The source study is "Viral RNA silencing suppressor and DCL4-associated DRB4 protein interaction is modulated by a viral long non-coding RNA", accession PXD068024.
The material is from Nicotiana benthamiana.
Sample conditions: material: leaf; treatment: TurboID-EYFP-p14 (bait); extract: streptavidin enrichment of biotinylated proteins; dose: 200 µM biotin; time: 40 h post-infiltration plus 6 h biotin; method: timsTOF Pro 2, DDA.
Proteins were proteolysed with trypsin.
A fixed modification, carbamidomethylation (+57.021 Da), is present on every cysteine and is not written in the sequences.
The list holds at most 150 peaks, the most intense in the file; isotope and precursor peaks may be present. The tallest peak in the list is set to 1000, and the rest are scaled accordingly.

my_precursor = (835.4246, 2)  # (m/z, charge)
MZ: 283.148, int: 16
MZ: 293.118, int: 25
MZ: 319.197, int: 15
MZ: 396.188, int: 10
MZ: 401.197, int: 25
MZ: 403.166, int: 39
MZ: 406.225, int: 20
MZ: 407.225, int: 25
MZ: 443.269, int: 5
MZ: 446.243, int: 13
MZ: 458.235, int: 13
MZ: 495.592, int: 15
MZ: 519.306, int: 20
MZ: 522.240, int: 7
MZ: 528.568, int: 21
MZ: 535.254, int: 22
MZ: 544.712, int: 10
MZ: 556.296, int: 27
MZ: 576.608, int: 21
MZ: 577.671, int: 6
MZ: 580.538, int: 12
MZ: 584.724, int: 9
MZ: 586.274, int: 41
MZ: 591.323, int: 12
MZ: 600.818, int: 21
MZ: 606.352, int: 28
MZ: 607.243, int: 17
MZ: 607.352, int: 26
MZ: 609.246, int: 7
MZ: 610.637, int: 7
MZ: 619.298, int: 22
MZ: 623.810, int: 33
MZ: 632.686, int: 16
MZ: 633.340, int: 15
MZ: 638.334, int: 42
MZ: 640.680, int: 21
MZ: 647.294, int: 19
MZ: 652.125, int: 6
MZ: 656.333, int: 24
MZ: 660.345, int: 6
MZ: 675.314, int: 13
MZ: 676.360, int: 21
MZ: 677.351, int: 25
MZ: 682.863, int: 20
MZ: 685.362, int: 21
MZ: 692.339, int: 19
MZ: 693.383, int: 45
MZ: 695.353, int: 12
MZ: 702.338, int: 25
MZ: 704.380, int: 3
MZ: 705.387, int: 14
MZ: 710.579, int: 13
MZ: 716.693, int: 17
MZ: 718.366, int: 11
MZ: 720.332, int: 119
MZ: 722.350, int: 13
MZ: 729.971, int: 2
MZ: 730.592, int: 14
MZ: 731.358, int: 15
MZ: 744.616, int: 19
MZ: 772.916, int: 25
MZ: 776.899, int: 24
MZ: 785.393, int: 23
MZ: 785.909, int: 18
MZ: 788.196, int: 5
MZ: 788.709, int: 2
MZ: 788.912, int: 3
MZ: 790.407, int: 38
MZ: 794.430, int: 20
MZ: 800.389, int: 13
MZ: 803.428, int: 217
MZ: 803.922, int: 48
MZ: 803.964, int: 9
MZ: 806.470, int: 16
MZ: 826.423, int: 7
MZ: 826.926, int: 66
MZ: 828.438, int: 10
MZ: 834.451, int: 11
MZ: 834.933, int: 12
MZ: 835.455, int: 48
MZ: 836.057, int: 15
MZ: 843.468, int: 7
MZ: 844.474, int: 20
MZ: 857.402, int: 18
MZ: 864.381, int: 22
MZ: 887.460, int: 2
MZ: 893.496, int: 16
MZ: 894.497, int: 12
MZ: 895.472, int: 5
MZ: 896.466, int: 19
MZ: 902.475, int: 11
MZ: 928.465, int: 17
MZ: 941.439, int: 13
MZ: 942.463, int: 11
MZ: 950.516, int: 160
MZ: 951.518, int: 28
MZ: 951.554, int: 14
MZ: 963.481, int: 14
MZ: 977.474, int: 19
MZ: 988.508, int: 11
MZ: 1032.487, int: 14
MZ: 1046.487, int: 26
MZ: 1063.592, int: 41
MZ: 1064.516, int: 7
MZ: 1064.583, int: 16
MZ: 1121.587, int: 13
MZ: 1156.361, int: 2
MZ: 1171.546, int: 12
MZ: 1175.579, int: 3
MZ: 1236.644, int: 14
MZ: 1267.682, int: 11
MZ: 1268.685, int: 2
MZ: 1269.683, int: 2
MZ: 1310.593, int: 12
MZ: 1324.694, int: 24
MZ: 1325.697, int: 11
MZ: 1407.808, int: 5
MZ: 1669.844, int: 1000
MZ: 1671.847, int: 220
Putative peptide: TPM(ox)GGFLGSLSSLSATK (99%)
Elemental formula: C72H120N18O25S; Monoisotopic mass: 1668.8393 Da; Bonds covered: 11 of 16; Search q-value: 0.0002; Precursor neutral mass: 1668.835 Da; Order not shown by the fragments: T1-M3, G5-F6, A15-K17
Ion assignments:
| m/z | ion |
|---|---|
| 319.197 | y3 |
| 406.225 | y4 |
| 519.306 | y5 |
| 606.352 | y6 |
| 693.383 | y7 |
| 806.470 | y8 |
| 893.496 | y9 |
| 950.516 | y10 |
| 1063.592 | y11 |
| 1267.682 | y13 |
| 1324.694 | y14 |
| 403.166 | b4 |
| 607.243 | b6 |
| 720.332 | b7 |
| 864.381 | b9 |
| 977.474 | b10 |
| 1064.516 | b11 |
| 676.360 | y7-NH3 |
| 396.188 | b5-CH4SO |
| 656.333 | b7-CH4SO |
| 702.338 | b7-H2O |
| 800.389 | b9-CH4SO |
| 1046.487 | b11-H2O |
| 692.339 | a7 |
| 803.428 | precursor-CH4SO(2+) |
| 826.423 | precursor-H2O(2+) |
| 826.926 | precursor-NH3(2+) |
| 1669.844 | precursor |
| 894.497 | y9 13C |
| 951.518 | y10 13C |
| 1268.685 | y13 13C |
| 1269.683 | y13 13C2 |
| 1325.697 | y14 13C |